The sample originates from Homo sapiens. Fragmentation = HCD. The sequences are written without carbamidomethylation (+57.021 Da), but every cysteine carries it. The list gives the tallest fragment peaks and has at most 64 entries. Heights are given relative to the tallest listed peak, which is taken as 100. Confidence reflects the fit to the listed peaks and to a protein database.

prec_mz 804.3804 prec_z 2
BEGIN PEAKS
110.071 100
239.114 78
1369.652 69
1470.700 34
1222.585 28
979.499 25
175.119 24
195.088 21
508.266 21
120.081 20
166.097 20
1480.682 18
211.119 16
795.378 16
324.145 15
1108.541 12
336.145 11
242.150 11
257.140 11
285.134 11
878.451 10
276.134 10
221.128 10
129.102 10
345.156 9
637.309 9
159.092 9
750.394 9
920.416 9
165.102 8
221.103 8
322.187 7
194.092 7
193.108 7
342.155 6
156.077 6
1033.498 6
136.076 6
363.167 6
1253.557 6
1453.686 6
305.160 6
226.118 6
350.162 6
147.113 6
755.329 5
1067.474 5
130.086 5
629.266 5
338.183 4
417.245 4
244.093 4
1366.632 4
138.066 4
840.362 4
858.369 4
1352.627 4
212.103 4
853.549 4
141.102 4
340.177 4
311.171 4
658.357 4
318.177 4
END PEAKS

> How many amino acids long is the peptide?
It has 12 residues.

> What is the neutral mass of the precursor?
That works out to 1606.746 Da: (m/z − 1.00728) × 2.

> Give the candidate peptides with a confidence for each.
{"HTFNETQIEWFR": 0.99}

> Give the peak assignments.
175.119 = y1 | 322.187 = y2 | 508.266 = y3 | 637.309 = y4 | 750.394 = y5 | 878.451 = y6 | 979.499 = y7 | 1108.541 = y8 | 1222.585 = y9 | 1369.652 = y10 | 1470.700 = y11 | 239.114 = b2 | 629.266 = b5 | 858.369 = b7 | 305.160 = y2-NH3 | 1352.627 = y10-NH3 | 1453.686 = y11-NH3 | 221.103 = b2-H2O | 840.362 = b7-H2O | 211.119 = a2 | 795.378 = precursor-H2O^2 | 242.150 = internal-QI | 244.093 = internal-NE | 345.156 = internal-TFN-H2O | 363.167 = internal-TFN | 110.071 = imm(H) | 120.081 = imm(F) | 159.092 = imm(W)

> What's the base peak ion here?
m/z 110.071 corresponds to imm(H), i.e. the immonium ion of histidine.

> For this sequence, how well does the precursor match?
Using the theoretical m/z of 804.3837, one obtains an error of -4.1 ppm.

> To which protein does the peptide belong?
Aconitate hydratase, mitochondrial (ACO2, Q99798), residues 756 to 767.